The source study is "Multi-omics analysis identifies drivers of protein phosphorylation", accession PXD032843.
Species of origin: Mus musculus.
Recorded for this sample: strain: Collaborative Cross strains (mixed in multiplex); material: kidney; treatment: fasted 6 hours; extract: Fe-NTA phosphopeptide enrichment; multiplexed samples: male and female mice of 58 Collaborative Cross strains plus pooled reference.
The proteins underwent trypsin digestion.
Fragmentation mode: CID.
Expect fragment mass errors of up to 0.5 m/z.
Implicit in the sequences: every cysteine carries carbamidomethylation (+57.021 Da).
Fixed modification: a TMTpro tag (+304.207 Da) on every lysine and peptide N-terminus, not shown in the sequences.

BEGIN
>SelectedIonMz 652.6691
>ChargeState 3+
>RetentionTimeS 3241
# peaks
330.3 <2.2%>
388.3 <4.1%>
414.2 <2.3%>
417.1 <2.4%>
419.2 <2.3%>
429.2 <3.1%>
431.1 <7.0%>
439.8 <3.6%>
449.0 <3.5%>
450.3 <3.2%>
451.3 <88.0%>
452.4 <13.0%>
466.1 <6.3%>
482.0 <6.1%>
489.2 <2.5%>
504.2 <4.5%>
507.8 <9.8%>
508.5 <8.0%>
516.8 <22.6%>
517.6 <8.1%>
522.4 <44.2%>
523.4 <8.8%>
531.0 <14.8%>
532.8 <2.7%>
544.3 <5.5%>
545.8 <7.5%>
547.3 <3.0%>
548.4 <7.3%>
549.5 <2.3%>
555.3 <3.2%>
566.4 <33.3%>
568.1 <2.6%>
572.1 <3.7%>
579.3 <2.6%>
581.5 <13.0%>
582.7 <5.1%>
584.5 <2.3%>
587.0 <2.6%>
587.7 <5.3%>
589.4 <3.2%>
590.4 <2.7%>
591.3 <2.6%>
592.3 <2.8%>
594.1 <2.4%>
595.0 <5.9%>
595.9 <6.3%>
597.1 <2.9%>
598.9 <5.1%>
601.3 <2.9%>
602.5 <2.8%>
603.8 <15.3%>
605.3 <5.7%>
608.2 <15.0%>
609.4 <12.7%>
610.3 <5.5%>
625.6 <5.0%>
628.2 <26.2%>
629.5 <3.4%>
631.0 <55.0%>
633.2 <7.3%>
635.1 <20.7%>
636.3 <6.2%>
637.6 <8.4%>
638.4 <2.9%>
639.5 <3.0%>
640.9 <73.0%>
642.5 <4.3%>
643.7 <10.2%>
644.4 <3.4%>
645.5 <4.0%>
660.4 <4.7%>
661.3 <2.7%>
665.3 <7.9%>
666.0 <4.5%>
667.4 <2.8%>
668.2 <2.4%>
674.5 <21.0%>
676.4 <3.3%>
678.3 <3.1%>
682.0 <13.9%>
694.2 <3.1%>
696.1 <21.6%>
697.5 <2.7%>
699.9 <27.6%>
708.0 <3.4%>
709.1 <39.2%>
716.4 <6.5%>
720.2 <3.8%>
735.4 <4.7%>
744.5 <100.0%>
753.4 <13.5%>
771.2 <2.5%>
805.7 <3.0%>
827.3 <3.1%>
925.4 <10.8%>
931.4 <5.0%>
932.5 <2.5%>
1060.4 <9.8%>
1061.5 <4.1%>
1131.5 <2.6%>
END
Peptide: QAS[Phospho]FLEAESSAK (almost certain, 99%)
Mods: phosphorylation on S3
Elemental formula: C70[13C]14H137N16[15N]4O30P
Matched intensity: 47%
Bonds covered: 8 of 11
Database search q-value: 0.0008
Residues whose order the peaks leave open: Q1-S3, F4-L5
Labelled peaks:
451.3 y1
452.4 y1 iso1
517.6 b7-H3PO4^2+
522.4 y2
523.4 y2 iso1
531.0 b6^2+
566.4 b7^2+
609.4 y3
610.3 y3 iso1
631.0 b8^2+
643.7 y9^2+
674.5 b9^2+
709.1 b10-H2O^2+
744.5 b11-H2O^2+
753.4 b11^2+ or y11-H2O^2+
931.4 b5
932.5 b5 iso1
1060.4 b6
1061.5 b6 iso1
1131.5 b7